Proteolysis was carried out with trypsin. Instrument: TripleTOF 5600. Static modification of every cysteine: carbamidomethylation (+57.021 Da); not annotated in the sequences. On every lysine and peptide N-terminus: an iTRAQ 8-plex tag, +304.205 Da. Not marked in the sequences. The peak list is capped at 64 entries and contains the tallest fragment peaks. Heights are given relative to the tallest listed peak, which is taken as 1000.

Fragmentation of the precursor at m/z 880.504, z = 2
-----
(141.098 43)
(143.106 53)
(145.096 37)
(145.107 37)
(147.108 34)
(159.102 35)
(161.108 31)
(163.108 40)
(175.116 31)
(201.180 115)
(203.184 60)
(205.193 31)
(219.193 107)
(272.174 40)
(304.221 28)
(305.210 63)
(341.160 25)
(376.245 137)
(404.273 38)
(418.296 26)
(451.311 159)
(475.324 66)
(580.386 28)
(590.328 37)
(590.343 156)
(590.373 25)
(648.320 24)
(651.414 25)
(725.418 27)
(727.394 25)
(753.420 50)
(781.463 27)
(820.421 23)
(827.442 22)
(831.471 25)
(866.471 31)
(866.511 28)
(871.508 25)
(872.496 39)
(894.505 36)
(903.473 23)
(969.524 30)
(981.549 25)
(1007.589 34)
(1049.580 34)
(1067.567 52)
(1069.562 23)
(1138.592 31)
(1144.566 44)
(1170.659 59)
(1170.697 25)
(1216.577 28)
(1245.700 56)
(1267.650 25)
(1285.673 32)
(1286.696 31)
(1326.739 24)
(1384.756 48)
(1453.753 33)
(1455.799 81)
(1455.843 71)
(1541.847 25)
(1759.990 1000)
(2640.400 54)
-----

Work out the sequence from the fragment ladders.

With a charge of 2+, the precursor at m/z 880.504 amounts to 1758.993 Da as a neutral molecule.

In the y series, reading runs from the C-terminus and begins at water plus a proton (19.018):
y1 451.311: +432.293 = K(+304.21)
y(n) 894.505: +443.194 = an unassigned stretch
y(n) 1007.589: +113.084 = L/I
y(n) 1170.659: +163.070 = Y
y(n) 1285.673: +115.014 = D
y(n) 1384.756: +99.083 = V
From the final y ion to the whole peptide (MH+): 375.24 = A with the terminal +304.21

From a start of one proton (1.007), the b ions read from the N-terminal end:
b1 376.245: +375.238 = A with the terminal +304.21
b2 475.324: +99.079 = V
b3 590.343: +115.019 = D
b4 753.420: +163.077 = Y
b(n) 1067.567: +314.147 = a gap consistent with Q + W
Subtracting water and the last b ion from MH+: 674.42 = an unassigned stretch

Between the cleavages of b 1067.567 and y 894.505, by the precursor mass: 201.06 = a gap consistent with N + S
Between the cleavages of b 1067.567 and y 451.311, by the precursor mass: 242.13 = a gap consistent with E + L/I

Together the steps give AVDYL[201.06 Da][242.13 Da]K, with each open stretch written as its mass. Leu and Ile weigh the same, so both are written L.

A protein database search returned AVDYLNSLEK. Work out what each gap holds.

201.06 Da is NS, whose residues add up to 201.075.
242.13 Da is LE, whose residues add up to 242.127.
The peptide's calculated mass is 1758.998 Da.

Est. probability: 99%
Peak identities: 1759.990: precursor; 451.311: y1; 590.343: b3; 376.245: b1; 475.324: b2; 305.210: whole tag; 1170.659: y7; 1067.567: b7; 753.420: b4; 1384.756: y9; 894.505: y5; 1007.589: y6; 1285.673: y8; 866.471: b5; 1267.650: y8-H2O; 871.508: precursor-H2O++